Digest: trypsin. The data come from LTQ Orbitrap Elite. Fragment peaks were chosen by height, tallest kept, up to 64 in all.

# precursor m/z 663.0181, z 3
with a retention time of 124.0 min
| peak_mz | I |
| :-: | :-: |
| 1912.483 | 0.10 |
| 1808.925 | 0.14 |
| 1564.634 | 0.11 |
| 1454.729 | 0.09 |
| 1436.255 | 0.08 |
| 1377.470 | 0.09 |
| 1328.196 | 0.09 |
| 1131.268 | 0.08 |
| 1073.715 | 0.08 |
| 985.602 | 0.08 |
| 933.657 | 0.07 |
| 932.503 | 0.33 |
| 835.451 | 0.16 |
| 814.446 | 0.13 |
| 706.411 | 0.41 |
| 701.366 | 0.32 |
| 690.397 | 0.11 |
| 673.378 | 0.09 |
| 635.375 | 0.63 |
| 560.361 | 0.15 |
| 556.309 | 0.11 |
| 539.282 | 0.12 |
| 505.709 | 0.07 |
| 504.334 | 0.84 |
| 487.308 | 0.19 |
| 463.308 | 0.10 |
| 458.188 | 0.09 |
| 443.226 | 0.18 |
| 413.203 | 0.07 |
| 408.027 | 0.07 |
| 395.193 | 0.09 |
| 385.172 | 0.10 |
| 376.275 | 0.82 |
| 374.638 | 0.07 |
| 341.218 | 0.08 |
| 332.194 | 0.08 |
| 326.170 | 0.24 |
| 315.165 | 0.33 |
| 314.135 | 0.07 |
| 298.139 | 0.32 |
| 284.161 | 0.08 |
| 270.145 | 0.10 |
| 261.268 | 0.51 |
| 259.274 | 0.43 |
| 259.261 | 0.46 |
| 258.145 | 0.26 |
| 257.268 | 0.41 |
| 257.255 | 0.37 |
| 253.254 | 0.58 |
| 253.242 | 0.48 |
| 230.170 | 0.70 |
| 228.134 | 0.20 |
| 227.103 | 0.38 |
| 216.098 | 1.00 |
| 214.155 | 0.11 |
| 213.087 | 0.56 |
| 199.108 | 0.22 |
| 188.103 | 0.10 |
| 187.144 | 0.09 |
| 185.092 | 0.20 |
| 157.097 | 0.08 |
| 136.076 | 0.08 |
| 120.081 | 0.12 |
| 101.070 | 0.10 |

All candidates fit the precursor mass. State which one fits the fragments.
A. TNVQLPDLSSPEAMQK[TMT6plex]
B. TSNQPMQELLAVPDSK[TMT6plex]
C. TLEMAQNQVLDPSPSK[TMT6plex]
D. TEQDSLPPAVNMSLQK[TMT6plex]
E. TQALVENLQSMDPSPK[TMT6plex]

The answer is A.

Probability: 99%
Peak assignments: immonium Q 101.07 | a_2 188.10 | b_2 216.10 | cleaved tag 230.17 | b_3-NH3 298.14 | internal-SPE 314.14 | b_3 315.17 | internal-LPD 326.17 | internal-VQL 341.22 | y_1 376.28 | internal-SPEA 385.17 | internal-PDLS 413.20 | b_4 443.23 | y_2-NH3 487.31 | y_2 504.33 | b_5-NH3 539.28 | b_5 556.31 | y_3 635.38 | y_4 706.41 | y_5 835.45 | y_6 932.50